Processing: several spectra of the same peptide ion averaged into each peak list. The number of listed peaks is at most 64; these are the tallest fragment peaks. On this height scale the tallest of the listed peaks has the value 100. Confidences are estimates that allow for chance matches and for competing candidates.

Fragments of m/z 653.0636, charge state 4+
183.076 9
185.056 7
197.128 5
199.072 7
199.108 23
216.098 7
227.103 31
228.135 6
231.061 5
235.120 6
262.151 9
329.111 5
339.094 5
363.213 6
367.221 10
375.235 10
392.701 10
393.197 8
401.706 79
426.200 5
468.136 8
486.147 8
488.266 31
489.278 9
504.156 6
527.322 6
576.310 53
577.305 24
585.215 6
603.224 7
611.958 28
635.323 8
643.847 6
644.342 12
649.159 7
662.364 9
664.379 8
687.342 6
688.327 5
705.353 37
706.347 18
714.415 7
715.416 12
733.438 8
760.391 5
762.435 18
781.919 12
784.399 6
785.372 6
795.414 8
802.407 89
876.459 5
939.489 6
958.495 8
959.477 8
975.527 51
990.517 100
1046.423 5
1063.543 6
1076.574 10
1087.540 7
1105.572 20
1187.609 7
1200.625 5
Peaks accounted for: 262.151 = y2, 375.235 = y3, 489.278 = y4, 576.310 = y5, 705.353 = y6, 802.407 = y7, 401.706 = y7++, 958.495 = y9, 1087.540 = y10, 1200.625 = y11, 781.919 = y14++, 939.489 = y17++, 231.061 = b2, 504.156 = b5, 603.224 = b6, 687.342 = y6-H2O, 688.327 = y6-NH3, 784.399 = y7-H2O, 785.372 = y7-NH3, 392.701 = y7-H2O++, 393.197 = y7-NH3++, 486.147 = b5-H2O, 585.215 = b6-H2O, 197.128 = int(VP), 199.108 = int(PE-CO), 227.103 = int(PE), 228.135 = int(NI), 235.120 = int(PH), 363.213 = int(PHK), 662.364 = int(PHKIEG), 577.305 = y5 isotope, 706.347 = y6 isotope
Proposed sequence: N(deam)N(deam)GSEVQ(deam)SLDPHKIEGVPESNISR
Confidence: 99%
PTMs: deamidation on N1, deamidation on N2 and deamidation on Q7
Elemental formula: C108H173N31O44
Backbone bonds with an ion: 14 of 23

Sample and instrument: Sample: Escherichia coli. MS2 fragmentation method: HCD.